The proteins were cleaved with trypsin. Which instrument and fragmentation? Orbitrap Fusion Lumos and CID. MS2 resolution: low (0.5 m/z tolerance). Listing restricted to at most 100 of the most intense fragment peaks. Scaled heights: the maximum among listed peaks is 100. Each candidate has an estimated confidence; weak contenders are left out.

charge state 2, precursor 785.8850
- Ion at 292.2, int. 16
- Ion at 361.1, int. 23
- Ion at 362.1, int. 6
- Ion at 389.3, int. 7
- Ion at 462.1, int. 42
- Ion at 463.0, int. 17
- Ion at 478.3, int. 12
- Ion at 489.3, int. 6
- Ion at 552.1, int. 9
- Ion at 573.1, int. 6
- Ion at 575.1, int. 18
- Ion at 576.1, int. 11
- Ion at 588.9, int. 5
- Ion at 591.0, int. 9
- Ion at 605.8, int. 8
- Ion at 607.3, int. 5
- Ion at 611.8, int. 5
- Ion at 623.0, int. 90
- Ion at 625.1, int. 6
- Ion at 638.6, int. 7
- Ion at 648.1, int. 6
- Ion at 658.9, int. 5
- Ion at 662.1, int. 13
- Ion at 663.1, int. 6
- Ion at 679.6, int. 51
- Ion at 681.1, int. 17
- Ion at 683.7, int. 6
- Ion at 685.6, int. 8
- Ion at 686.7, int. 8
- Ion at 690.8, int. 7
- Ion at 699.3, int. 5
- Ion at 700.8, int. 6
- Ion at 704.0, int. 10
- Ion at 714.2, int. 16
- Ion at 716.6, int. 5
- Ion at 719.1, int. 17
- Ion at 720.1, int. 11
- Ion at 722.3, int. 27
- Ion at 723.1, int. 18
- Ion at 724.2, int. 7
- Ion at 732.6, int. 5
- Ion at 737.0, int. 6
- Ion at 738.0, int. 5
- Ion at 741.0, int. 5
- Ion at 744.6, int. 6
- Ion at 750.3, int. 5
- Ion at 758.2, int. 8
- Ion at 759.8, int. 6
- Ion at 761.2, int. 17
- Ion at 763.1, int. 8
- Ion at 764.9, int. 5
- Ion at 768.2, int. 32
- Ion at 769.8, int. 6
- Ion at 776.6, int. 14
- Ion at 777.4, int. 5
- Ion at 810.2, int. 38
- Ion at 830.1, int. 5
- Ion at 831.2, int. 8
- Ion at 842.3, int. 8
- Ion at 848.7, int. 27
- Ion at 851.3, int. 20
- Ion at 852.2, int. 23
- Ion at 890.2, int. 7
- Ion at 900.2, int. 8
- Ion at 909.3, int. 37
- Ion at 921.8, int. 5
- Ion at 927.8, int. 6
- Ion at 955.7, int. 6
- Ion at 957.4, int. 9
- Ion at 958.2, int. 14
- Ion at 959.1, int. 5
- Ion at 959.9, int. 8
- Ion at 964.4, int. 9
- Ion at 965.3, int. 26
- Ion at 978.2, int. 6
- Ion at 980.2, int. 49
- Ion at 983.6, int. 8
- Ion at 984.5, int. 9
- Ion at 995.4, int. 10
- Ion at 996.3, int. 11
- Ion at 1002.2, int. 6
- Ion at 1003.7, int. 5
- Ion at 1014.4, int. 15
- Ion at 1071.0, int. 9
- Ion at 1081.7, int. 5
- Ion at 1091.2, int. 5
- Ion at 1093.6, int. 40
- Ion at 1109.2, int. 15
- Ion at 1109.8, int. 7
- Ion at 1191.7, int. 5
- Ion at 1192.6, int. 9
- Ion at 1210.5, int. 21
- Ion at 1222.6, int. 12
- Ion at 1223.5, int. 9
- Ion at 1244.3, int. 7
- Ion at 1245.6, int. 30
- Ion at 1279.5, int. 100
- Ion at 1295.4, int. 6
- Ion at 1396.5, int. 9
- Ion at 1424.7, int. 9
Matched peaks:
389.3  y3 +LEK
552.1  y4 +Y
681.1  y5 +E
810.2  y6 +E
909.3  y7 +V
980.2  y8 +A
1093.6  y9 +L
1222.6  y10 +E
611.8  y10++
1279.5  y11 +G
292.2  b2 +YQ
591.0  b5 +GEL
662.1  b6 +A
761.2  b7 +V
890.2  b8 +E
1295.4  b11 +EYL
1424.7  b12 +E
573.1  b5-H2O
1002.2  b9-NH3
776.6  parent-H2O++
663.1  b6 M+1
1223.5  y10 M+1
Hits:
  YQGELAVEEYLEK, 0.99
Mods: none | Monoisotopic mass: 1569.7563 Da | Intensity explained: 31% | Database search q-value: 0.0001 | Order not shown by the fragments: Y1-Q2